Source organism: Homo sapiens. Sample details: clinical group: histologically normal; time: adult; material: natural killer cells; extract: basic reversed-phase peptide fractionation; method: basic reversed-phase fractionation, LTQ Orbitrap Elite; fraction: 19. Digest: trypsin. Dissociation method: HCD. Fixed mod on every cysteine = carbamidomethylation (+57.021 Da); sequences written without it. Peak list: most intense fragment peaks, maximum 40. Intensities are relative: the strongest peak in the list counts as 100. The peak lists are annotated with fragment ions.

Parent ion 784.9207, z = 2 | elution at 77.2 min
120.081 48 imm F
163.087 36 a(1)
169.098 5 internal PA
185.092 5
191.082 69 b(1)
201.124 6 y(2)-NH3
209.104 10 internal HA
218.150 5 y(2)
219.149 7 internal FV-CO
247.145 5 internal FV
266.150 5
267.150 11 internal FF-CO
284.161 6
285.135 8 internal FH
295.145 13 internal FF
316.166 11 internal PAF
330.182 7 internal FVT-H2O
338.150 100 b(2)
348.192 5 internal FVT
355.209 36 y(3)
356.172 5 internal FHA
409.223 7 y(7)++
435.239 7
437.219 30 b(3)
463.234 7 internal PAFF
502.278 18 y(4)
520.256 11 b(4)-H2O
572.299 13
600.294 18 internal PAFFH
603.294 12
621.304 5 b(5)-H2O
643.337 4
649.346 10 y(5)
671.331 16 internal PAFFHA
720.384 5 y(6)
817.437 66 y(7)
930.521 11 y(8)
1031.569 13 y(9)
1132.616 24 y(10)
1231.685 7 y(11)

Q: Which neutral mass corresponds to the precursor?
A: Mass (neutral) 1567.827 Da, computed as (m/z − 1.00728) × 2.

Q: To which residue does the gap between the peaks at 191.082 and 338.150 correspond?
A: Gap of 147.068 observed, consistent with residue mass 147.068 for phenylalanine (F).

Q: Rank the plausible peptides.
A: [Carbamyl]-FFVTTLPAFFHAK
Match probability: 99%

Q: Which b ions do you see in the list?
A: b1, b2 and b3.

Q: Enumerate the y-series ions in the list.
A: y2, y3, y4, y5, y6, y7, y8, y9, y10 and y11.